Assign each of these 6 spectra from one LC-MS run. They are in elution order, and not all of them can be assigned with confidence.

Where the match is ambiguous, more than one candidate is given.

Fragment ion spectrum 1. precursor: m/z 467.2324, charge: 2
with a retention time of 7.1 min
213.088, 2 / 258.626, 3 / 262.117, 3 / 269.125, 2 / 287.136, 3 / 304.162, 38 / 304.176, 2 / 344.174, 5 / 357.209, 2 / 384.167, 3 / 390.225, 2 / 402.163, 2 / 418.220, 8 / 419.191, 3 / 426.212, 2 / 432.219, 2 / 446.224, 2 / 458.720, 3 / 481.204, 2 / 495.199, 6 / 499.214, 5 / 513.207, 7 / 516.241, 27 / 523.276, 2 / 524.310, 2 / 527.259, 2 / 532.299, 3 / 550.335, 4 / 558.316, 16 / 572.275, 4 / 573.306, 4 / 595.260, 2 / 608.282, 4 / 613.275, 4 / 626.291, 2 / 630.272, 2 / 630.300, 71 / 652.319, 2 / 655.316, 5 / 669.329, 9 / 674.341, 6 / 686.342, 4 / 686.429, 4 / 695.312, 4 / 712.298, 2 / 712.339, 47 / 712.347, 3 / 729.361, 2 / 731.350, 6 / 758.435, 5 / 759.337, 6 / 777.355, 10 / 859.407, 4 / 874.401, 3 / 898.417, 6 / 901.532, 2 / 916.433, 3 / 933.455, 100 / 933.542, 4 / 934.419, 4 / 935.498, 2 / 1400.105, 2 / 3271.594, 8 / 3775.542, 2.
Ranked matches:
#1 GFGRPDER, strong
Labelled peaks: {"parent": 933.46, "b6": 630.30, "y6-NH3": 712.34, "y2": 304.16, "y4": 516.24, "b4": 418.22, "b7": 759.34, "a7": 731.35, "y4-NH3": 499.21, "y5-NH3": 655.32, "b6-NH3": 613.28, "y7-NH3": 859.41, "y2-NH3": 287.14, "y3": 419.19, "b3": 262.12, "parent-NH3^2+": 458.72, "y4^2+": 258.63, "a4": 390.23, "int(GRPD)": 426.21, "y6": 729.36, "y3-NH3": 402.16, "int(PD)": 213.09}

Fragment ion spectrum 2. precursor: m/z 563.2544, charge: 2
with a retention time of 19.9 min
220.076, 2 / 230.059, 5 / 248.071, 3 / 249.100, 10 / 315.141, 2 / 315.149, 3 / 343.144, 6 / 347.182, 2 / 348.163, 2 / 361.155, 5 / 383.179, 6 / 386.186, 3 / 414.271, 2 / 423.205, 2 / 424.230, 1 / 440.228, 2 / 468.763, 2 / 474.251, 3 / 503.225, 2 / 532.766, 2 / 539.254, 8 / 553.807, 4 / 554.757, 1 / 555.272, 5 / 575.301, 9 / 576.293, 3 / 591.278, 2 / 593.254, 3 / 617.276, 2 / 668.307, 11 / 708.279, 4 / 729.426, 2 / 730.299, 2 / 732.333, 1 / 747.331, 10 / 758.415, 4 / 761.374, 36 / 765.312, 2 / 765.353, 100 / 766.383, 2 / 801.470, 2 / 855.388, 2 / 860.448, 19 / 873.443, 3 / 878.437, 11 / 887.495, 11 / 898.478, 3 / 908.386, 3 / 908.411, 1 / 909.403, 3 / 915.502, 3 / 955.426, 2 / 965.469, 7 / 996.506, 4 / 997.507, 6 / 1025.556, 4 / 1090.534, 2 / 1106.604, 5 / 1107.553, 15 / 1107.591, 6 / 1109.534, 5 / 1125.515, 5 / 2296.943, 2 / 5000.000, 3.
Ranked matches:
#1 C[Carbamidomethyl]SIPESNYR, strong
Labelled peaks: {"y6": 765.35, "y5": 668.31, "y7": 878.44, "y6-H2O": 747.33, "y4": 539.25, "y8": 965.47, "b3-H2O": 343.14, "y6^2+": 383.18, "b3": 361.16, "b2-H2O": 230.06, "b2": 248.07, "a2": 220.08}

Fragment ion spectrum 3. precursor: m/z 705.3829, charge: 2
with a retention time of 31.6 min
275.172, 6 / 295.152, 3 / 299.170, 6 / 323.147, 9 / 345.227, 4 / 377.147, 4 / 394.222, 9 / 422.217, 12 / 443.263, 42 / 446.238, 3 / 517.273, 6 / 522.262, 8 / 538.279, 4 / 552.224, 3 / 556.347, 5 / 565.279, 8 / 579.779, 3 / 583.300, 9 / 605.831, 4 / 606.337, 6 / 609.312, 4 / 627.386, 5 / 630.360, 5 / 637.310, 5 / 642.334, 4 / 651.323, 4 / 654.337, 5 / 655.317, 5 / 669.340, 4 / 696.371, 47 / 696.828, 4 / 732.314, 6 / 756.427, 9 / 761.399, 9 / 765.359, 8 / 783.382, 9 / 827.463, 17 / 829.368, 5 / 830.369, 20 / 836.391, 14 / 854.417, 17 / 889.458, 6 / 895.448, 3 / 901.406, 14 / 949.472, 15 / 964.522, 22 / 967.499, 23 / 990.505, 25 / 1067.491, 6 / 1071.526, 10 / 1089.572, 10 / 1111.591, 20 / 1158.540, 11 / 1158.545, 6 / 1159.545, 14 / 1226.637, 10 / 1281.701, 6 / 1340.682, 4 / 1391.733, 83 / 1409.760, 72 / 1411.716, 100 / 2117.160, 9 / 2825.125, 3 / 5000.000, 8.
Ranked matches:
#1 VKQSLAEHQQNK, strong
Labelled peaks: {"parent": 1409.76, "parent-H2O^2+": 696.37, "b4": 443.26, "y8": 967.50, "y7": 854.42, "y6": 783.38, "b7": 756.43, "y6-H2O": 765.36, "y4": 517.27, "y5-NH3": 637.31, "b6": 627.39, "y5": 654.34, "b5": 556.35}

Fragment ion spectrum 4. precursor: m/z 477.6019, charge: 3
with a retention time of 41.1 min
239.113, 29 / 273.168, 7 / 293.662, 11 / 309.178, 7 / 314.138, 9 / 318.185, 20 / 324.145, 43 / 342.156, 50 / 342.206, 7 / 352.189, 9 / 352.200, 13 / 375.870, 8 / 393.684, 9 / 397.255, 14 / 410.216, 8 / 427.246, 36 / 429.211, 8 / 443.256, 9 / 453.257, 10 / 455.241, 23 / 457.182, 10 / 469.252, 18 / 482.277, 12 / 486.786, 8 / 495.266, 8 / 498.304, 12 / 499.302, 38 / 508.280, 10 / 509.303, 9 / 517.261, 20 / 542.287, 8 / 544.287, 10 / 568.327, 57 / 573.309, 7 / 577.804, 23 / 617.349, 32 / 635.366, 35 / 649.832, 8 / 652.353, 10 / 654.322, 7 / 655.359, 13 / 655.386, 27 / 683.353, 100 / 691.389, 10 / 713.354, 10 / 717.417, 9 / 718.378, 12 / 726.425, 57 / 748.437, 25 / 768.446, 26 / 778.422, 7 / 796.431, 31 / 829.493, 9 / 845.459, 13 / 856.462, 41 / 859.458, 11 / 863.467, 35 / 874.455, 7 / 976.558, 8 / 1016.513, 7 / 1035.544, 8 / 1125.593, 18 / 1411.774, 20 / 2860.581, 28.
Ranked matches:
#1 HGFVLELHTHLK, weak
#2 HGFLVELHTHLK, very weak
These differ by one swap of neighbours.
Labelled peaks under the best match: {"b6": 683.35, "b3": 342.16, "b3-H2O": 324.15, "y5": 635.37, "y5-H2O": 617.35, "b7": 796.43, "a7": 768.45, "y6": 748.44, "y5^2+": 318.19, "y3": 397.26, "a6": 655.36, "int(LHT)": 352.20, "y4": 498.30, "y8-H2O^2+": 486.79, "b7-H2O": 778.42, "y5-H2O^2+": 309.18}

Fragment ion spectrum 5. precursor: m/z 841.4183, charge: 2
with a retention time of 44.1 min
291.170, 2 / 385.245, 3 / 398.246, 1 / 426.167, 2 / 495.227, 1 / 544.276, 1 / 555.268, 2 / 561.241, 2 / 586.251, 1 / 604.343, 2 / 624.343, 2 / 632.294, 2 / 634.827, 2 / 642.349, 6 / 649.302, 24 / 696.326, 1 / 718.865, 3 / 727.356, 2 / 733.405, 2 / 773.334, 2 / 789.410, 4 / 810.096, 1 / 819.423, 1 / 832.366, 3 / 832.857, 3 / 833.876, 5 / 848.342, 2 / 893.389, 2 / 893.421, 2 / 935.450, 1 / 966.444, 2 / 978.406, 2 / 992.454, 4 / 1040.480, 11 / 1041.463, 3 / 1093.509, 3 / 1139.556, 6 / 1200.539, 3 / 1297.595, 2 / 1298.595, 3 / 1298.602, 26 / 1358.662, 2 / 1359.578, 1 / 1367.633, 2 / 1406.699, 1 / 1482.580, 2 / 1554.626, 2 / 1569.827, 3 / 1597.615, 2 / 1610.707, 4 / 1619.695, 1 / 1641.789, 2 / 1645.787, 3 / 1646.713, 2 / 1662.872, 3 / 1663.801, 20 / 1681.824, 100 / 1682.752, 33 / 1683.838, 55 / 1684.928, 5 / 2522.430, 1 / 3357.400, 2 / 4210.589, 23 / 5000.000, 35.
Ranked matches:
#1 EVADKVFC[Carbamidomethyl]EATIGSR, strong
Labelled peaks: {"parent": 1681.82, "y9": 1040.48, "b6": 642.35, "y10": 1139.56, "b7": 789.41, "y8": 893.42, "y13^2+": 727.36, "b6-H2O": 624.34, "y6": 604.34}

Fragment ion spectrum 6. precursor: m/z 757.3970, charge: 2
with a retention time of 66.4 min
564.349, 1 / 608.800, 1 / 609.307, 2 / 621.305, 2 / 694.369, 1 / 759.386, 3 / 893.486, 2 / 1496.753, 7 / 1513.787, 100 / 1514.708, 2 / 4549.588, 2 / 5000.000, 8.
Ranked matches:
#1 RIFFLTDMEVSR, weak
Labelled peaks: {"parent": 1513.79, "b7": 893.49, "y5": 621.31}

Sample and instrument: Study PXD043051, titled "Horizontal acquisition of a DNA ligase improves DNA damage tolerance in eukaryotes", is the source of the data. The sample was taken from Adineta vaga. The sample: material: whole animal soluble protein extract. Enzyme used for proteolysis: trypsin. Instrument for these spectra: timsTOF Pro.